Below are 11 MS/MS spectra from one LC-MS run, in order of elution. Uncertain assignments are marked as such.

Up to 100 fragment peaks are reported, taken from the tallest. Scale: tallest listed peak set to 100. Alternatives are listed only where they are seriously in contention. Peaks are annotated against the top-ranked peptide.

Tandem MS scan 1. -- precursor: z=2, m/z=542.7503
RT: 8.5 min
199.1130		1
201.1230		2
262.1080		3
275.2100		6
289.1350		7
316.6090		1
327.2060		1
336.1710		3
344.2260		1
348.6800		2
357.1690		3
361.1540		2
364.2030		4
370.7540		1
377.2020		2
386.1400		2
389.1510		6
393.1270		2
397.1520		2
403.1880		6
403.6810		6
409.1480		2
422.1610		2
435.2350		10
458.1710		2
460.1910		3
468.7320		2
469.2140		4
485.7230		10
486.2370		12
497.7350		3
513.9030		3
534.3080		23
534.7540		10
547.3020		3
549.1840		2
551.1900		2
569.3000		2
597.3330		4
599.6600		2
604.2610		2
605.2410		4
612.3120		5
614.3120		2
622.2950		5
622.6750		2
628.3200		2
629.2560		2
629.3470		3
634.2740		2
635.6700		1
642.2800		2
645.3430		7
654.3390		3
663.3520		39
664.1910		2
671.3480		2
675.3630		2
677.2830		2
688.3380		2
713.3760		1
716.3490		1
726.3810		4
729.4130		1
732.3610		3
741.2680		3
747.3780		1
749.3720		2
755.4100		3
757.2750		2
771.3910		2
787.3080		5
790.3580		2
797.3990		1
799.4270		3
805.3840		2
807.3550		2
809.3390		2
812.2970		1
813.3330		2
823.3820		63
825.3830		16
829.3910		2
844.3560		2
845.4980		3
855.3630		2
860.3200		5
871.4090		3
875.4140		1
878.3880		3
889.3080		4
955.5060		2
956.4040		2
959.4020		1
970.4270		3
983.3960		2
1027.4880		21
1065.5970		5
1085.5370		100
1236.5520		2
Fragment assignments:
| m/z | ion |
|---|---|
| 275.2100 | y2 |
| 435.2350 | y3 |
| 534.3080 | y4 |
| 663.3520 | y5 |
| 823.3820 | y6 |
| 485.7230 | y7 2+ |
| 1027.4880 | y8 |
| 551.1900 | b5 |
| 645.3430 | y5-H2O |
| 805.3840 | y6-H2O |
| 403.1880 | y6-H2O 2+ |
| 403.6810 | y6-NH3 2+ |
| 389.1510 | int. C(+57.02)EV |
| 549.1840 | int. C(+57.02)EVC(+57.02) |
Peptide matches:
- GGFC(+57.02)EVC(+57.02)KK (0.99)
PTMs: carbamidomethylation on C4 and carbamidomethylation on C7 | Calculated mass: 1083.4841 Da | Mass error: +1.8 ppm | Protein's organism: Homo sapiens | Observed mass: 1083.486 Da | Order not fixed by the main ion series: none

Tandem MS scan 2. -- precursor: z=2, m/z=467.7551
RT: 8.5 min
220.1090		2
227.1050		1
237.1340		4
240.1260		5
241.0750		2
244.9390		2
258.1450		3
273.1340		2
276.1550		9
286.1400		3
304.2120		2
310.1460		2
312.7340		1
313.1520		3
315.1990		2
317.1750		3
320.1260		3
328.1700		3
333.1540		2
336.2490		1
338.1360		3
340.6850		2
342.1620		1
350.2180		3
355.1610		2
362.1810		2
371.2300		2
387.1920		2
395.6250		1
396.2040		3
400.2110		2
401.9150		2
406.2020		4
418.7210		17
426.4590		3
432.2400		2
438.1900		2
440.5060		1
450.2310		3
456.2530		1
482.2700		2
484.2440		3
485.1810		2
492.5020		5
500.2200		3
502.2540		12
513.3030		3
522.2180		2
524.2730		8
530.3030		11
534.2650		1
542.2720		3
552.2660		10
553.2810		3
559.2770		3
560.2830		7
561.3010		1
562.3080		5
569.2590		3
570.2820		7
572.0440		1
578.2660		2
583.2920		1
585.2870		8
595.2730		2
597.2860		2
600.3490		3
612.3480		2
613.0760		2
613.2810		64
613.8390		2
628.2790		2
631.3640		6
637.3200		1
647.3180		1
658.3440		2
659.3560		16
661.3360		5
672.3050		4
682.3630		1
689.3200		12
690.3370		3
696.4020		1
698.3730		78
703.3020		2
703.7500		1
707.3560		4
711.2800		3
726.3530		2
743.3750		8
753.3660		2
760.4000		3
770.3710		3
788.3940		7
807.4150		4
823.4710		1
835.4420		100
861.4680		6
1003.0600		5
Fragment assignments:
| m/z | ion |
|---|---|
| 276.1550 | y2 |
| 502.2540 | y4 |
| 585.2870 | y5 |
| 698.3730 | y6 |
| 237.1340 | b2 |
| 350.2180 | b3 |
| 530.3030 | b5 |
| 659.3560 | b6 |
| 788.3940 | b7 |
| 258.1450 | y2-H2O |
| 387.1920 | y3-H2O |
| 484.2440 | y4-H2O |
| 340.6850 | y6-H2O 2+ |
| 760.4000 | a7 |
Peptide matches:
- VHLT(-18.01)PEEK (0.90)
PTMs: dehydration on T4 | Calculated mass: 933.4920 Da | Mass error: +3.9 ppm | Observed mass: 933.496 Da | Order not fixed by the main ion series: V1-H2

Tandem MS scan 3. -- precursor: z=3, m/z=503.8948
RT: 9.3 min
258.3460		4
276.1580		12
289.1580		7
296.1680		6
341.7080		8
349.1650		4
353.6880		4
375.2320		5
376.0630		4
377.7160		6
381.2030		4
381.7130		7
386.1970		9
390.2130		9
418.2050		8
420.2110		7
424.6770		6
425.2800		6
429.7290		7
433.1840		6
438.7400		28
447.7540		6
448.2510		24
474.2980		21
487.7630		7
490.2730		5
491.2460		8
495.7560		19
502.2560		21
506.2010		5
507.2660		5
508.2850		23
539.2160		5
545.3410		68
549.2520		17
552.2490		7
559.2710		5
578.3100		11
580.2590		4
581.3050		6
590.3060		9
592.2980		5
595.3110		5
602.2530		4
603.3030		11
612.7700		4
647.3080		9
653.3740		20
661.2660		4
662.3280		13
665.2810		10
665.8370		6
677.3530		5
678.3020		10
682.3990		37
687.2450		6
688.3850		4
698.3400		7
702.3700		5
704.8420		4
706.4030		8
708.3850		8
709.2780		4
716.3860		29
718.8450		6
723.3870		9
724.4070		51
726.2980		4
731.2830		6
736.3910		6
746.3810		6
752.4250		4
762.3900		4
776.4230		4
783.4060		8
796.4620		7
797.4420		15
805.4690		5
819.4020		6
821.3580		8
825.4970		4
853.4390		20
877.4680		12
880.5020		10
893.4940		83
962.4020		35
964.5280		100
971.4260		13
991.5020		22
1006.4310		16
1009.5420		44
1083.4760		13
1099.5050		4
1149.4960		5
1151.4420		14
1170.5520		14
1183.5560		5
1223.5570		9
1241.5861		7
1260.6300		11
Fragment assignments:
| m/z | ion |
|---|---|
| 549.2520 | y4 |
| 662.3280 | y5 |
| 971.4260 | y8 |
| 1099.5050 | y9 |
| 1170.5520 | y10 |
| 1241.5861 | y11 |
| 424.6770 | b8 2+ |
| 1223.5570 | y11-H2O |
| 612.7700 | y11-NH3 2+ |
| 678.3020 | y12-NH3 2+ |
Peptide matches:
- HMAAQGDHLDC(+57.02)VR (0.35)
- none of these (0.65)
Observed mass: 1508.663 Da

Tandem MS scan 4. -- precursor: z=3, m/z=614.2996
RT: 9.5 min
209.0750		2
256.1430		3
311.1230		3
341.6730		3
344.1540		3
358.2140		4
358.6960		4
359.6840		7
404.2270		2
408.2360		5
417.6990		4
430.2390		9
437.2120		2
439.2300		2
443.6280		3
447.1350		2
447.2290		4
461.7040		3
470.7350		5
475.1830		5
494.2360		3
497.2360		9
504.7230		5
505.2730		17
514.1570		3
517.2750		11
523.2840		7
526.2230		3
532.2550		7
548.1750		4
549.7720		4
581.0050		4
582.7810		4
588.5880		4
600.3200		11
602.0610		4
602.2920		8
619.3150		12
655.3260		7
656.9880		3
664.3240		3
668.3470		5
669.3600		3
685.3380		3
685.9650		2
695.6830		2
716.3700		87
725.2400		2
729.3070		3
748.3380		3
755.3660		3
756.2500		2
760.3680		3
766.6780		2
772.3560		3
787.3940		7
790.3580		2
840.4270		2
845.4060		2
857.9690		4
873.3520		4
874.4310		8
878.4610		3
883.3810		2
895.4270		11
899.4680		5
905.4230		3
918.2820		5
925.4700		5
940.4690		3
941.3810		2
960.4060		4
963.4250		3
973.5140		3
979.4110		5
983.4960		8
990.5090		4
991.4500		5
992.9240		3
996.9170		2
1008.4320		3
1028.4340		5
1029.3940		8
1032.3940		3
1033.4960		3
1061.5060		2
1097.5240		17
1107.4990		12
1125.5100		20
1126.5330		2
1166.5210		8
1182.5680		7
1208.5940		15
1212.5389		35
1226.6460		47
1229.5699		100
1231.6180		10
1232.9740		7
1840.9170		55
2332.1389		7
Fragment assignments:
| m/z | ion |
|---|---|
| 404.2270 | y4 |
| 505.2730 | y5 |
| 619.3150 | y6 |
| 716.3700 | y7 |
| 685.3380 | y13 2+ |
| 1125.5100 | b10 |
| 602.2920 | y6-NH3 |
| 417.6990 | b7-H2O 2+ |
| 461.7040 | b8-NH3 2+ |
| 1008.4320 | b9-H2O |
| 504.7230 | b9-H2O 2+ |
| 1107.4990 | b10-H2O |
| 1097.5240 | a10 |
| 494.2360 | int. N(+0.98)LQH |
Peptide matches:
- DN(+0.98)LQHKDSSVPNTGTAR (0.75)
- DNLQ(+0.98)HKDSSVPNTGTAR (0.10)
- none of these (0.15)
The peaks do not settle the modification site.
Protein's organism: Homo sapiens | Observed mass: 1839.877 Da

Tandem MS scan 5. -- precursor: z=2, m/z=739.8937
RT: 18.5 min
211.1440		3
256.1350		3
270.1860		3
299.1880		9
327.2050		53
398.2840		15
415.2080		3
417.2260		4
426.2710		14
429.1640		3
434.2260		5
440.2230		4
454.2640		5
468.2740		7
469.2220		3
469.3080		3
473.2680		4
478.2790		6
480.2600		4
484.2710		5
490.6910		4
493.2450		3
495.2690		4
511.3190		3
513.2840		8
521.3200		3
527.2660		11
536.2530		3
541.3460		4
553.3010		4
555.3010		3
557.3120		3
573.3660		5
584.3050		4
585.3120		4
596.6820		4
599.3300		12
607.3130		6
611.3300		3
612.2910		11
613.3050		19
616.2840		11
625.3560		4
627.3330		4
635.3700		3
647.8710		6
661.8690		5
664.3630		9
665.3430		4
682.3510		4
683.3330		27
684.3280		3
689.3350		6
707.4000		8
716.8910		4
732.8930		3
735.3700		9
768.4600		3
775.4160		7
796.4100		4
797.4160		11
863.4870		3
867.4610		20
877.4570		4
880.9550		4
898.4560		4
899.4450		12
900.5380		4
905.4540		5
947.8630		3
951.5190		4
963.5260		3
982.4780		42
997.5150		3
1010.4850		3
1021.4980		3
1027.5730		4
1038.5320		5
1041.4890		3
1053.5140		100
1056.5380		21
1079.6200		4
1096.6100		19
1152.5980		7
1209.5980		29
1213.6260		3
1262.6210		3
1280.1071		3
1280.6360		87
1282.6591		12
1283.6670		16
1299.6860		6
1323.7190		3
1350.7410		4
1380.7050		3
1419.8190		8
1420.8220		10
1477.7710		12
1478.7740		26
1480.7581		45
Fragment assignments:
| m/z | ion |
|---|---|
| 612.2910 | y4 |
| 683.3330 | y5 |
| 796.4100 | y6 |
| 867.4610 | y7 |
| 434.2260 | y7 2+ |
| 982.4780 | y8 |
| 1053.5140 | y9 |
| 527.2660 | y9 2+ |
| 1152.5980 | y10 |
| 1209.5980 | y11 |
| 1280.6360 | y12 |
| 270.1860 | b3 |
| 327.2050 | b4 |
| 426.2710 | b5 |
| 1323.7190 | b13 |
| 1478.7740 | precursor |
Peptide matches:
- VVAGVAN(+0.98)ALAHRYH (0.99)
PTMs: deamidation on N7 | Calculated mass: 1477.7790 Da | Mass error: -4.2 ppm | Protein's organism: Bos taurus | Observed mass: 1477.773 Da | Order not fixed by the main ion series: H11-Y13

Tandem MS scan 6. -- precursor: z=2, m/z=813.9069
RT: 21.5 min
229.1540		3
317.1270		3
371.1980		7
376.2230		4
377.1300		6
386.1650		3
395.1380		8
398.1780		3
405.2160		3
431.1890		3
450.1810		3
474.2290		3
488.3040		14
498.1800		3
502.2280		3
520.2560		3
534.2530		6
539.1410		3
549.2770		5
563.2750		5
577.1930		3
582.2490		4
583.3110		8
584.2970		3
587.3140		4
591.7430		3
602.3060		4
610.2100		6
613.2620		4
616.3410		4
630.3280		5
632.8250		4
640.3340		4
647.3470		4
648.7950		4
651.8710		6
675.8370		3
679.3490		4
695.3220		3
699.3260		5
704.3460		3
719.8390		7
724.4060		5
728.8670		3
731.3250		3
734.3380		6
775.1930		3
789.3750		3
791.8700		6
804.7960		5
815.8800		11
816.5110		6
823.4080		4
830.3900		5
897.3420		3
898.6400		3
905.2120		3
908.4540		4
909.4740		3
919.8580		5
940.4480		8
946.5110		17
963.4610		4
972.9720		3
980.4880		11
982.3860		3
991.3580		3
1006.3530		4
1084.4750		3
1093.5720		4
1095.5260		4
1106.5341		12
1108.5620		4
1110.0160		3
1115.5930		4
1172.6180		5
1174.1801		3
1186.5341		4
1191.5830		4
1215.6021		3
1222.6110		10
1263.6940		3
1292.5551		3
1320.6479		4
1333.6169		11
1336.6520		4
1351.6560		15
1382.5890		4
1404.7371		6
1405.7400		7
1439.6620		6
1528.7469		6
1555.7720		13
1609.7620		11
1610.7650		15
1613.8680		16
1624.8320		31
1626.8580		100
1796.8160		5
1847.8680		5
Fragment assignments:
| m/z | ion |
|---|---|
| 616.3410 | y5 |
| 980.4880 | y8 |
| 1093.5720 | y9 |
| 1222.6110 | y10 |
| 675.8370 | y11 2+ |
| 405.2160 | b3 |
| 534.2530 | b4 |
| 647.3470 | b5 |
| 963.4610 | y8-NH3 |
| 1333.6169 | y11-NH3 |
| 630.3280 | b5-NH3 |
Peptide matches:
- YLQEIYNSNNQKI (0.65)
- none of these (0.35)
Observed mass: 1625.799 Da

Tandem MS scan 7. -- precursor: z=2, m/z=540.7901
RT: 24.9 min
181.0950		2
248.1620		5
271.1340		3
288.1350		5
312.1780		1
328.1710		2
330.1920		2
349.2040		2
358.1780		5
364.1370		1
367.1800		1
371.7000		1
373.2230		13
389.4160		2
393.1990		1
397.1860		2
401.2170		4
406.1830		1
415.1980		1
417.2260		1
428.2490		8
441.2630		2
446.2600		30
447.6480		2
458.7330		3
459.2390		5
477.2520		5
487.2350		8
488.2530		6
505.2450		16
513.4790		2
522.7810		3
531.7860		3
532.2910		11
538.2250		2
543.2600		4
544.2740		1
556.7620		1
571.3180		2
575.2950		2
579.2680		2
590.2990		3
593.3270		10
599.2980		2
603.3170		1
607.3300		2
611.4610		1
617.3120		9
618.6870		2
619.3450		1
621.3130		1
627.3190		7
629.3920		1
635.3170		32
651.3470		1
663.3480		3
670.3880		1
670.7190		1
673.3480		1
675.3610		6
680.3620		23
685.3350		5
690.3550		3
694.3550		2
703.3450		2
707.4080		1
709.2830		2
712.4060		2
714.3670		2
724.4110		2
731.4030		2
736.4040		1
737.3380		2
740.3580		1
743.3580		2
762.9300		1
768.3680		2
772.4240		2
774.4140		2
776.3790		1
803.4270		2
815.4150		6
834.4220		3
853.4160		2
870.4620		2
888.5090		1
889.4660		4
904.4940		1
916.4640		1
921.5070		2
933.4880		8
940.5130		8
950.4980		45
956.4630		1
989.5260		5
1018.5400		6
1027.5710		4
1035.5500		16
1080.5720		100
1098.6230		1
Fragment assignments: -
Peptide matches: unassigned
Observed mass: 1079.566 Da

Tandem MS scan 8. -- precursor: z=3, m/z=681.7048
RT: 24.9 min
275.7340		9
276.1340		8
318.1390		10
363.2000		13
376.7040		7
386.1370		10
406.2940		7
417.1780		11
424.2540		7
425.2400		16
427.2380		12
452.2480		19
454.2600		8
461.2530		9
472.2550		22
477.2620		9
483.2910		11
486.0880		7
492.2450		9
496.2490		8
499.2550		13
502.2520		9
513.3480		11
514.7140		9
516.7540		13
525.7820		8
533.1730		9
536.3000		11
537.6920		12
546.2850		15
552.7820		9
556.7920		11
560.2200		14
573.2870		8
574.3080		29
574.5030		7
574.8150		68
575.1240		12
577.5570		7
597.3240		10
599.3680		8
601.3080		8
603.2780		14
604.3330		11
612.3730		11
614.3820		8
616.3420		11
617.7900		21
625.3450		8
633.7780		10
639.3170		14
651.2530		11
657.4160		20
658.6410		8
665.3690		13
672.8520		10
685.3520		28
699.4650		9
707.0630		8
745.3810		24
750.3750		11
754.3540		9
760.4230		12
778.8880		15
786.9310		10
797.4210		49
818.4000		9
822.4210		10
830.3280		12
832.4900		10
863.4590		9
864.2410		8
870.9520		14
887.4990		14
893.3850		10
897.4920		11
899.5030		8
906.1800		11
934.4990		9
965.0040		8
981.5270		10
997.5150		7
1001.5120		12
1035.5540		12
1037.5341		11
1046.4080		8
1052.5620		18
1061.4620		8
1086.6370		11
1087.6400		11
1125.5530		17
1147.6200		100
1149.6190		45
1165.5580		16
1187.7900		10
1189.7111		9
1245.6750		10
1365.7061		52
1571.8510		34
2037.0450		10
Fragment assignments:
| m/z | ion |
|---|---|
| 604.3330 | y5 |
| 1147.6200 | y10 |
| 574.3080 | y10 2+ |
| 1571.8510 | y14 |
| 276.1340 | b2 |
| 472.2550 | b4 |
| 797.4210 | b7 |
| 525.7820 | b10 2+ |
| 832.4900 | b8-CH4SO |
Peptide matches:
- M(+15.99)KPVPDLVPGNFKSQLQ(+0.98)K (0.20)
- M(+15.99)KPVPDLVPGNFKSQ(+0.98)LQK (0.15)
- none of these (0.65)
The peaks do not settle the modification site.
Observed mass: 2042.093 Da

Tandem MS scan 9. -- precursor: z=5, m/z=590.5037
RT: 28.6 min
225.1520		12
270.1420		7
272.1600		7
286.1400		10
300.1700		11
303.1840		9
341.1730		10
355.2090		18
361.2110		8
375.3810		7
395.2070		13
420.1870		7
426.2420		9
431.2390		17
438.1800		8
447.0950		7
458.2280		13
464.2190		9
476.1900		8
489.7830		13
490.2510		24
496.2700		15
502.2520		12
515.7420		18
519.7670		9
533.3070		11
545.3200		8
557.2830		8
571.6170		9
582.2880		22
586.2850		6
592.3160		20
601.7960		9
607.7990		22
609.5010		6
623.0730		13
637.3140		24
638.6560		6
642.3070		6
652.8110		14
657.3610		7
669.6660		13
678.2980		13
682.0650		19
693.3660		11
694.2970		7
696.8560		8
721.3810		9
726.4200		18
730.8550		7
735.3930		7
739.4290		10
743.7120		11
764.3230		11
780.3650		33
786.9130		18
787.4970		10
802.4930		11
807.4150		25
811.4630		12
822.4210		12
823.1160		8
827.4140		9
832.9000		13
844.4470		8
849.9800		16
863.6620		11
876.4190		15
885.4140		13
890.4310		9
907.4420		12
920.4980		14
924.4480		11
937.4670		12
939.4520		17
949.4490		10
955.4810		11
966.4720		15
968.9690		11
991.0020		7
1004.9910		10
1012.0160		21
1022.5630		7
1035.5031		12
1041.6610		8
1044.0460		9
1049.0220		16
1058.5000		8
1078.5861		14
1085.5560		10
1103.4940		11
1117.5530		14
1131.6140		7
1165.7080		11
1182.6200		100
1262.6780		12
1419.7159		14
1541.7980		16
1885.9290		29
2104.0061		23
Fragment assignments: -
Peptide matches: no reliable match
Observed mass: 2947.482 Da

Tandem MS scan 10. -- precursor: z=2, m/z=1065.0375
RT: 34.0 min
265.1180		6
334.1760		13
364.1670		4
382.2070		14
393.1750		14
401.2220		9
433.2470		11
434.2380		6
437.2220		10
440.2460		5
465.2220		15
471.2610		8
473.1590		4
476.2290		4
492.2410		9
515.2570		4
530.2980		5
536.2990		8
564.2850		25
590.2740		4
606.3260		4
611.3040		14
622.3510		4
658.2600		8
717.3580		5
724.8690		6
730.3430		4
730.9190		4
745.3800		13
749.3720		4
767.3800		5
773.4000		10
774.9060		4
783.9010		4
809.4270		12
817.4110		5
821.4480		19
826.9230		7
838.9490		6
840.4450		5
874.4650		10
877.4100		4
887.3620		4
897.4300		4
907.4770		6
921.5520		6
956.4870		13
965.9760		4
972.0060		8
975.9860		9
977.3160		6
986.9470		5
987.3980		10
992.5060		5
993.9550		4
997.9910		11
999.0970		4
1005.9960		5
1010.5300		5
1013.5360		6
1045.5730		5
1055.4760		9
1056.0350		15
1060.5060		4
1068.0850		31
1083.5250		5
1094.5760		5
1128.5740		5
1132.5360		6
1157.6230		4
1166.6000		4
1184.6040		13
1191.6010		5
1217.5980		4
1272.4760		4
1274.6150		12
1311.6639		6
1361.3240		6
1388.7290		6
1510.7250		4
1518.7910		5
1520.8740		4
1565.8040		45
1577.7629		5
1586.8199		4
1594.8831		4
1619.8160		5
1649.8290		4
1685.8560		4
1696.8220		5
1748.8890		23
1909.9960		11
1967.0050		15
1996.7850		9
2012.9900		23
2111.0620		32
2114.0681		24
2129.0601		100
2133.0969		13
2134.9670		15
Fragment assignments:
| m/z | ion |
|---|---|
| 611.3040 | y6 |
| 821.4480 | y8 |
| 1565.8040 | y15 |
| 1696.8220 | y16 |
| 334.1760 | b3 |
| 433.2470 | b4 |
| 564.2850 | b5 |
| 1518.7910 | b14 |
| 1619.8160 | b15 |
| 492.2410 | y5-H2O |
| 1217.5980 | y12-NH3 |
| 997.9910 | b19-NH3 2+ |
| 1056.0350 | precursor-H2O 2+ |
Peptide matches:
- YVAVMPPHIGDQPLTGAYTV (0.60)
- none of these (0.40)
Observed mass: 2128.060 Da

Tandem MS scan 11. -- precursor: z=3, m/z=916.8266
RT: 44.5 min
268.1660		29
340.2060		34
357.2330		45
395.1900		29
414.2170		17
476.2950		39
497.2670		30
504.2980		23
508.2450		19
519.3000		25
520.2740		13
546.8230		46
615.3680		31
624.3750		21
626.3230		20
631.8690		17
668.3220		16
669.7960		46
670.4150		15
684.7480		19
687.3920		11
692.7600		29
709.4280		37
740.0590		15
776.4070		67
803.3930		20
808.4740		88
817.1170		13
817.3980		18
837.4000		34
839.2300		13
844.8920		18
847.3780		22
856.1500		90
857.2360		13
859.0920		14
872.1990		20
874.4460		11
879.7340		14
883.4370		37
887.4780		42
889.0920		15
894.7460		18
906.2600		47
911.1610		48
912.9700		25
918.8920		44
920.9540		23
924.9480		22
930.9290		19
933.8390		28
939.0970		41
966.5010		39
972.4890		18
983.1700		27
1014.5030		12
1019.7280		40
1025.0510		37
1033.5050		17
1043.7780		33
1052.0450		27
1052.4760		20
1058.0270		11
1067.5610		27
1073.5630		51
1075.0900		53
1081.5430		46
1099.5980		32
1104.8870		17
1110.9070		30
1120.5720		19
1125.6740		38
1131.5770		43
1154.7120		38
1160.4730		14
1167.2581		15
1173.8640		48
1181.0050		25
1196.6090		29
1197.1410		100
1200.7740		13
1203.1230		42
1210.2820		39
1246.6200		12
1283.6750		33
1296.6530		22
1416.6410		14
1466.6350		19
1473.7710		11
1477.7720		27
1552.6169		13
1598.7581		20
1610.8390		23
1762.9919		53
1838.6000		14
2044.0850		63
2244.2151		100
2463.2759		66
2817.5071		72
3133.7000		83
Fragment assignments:
| m/z | ion |
|---|---|
| 1473.7710 | y14 |
| 1610.8390 | y15 |
| 874.4460 | y16 2+ |
| 966.5010 | y18 2+ |
| 1073.5630 | y20 2+ |
| 2463.2759 | y23 |
| 808.4740 | b16 2+ |
| 1762.9919 | b17 |
| 1196.6090 | b23 2+ |
| 268.1660 | b3-H2O |
| 911.1610 | precursor-NH3 3+ |
Peptide matches:
- ALTAFVTIALHHGLAVFQDEGAEPLK (0.50)
- none of these (0.50)
Observed mass: 2747.458 Da

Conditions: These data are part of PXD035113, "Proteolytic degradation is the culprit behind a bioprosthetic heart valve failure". Organism(s): Homo sapiens. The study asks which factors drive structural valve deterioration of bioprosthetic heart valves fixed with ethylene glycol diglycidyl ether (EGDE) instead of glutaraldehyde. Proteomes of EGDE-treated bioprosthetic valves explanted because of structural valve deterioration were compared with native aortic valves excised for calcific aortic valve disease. Protease used: trypsin. Mass spectrometer: maXis.